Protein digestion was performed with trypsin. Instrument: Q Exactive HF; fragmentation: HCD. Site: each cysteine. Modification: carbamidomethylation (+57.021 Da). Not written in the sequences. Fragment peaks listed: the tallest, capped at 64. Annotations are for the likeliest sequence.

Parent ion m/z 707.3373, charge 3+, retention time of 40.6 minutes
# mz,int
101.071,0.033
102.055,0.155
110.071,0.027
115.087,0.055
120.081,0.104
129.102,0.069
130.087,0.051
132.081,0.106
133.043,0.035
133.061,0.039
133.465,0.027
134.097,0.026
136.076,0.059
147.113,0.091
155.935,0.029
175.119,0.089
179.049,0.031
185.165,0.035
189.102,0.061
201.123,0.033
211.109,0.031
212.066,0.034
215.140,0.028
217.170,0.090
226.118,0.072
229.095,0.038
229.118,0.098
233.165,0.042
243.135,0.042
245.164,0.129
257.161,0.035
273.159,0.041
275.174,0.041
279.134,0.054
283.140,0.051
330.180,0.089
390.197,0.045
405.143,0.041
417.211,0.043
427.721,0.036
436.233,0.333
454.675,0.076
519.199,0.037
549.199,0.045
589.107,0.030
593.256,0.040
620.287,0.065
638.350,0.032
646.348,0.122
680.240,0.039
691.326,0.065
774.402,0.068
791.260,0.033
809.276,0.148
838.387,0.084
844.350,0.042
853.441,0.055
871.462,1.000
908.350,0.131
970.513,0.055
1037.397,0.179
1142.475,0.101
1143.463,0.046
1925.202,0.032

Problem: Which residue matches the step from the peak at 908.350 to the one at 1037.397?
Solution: A gap of 129.047 fits glutamate (E), residue mass 129.043.

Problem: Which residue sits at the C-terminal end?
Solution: Arginine, symbol R.

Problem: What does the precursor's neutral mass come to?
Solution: Using (m/z − 1.00728) × 3, the mass is 2118.990 Da.

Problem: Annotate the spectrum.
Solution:
101.071 → imm Q
102.055 → imm E
175.119 → y1+
201.123 → EV-CO internal
211.109 → EV-H2O internal
215.140 → TL internal
226.118 → PQ internal
229.118 → EV internal
243.135 → EL internal
283.140 → PQG internal
405.143 → SGEM internal
427.721 → y8-NH3++
436.233 → y8++
549.199 → b5+
646.348 → y6+
680.240 → b6+
774.402 → y7+
791.260 → b7-H2O+
809.276 → b7+
844.350 → b8-CH4SO+
853.441 → y8-H2O+
871.462 → y8+
908.350 → b8+
970.513 → y9+
1037.397 → b9+

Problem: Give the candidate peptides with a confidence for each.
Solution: M(ox)QSGEMEVELVPQGTLAER
How sure: 0.98

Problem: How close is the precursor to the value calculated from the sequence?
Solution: Error in ppm: -1.2 (calculated m/z 707.3381).

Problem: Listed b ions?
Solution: b5, b6, b7, b8 and b9.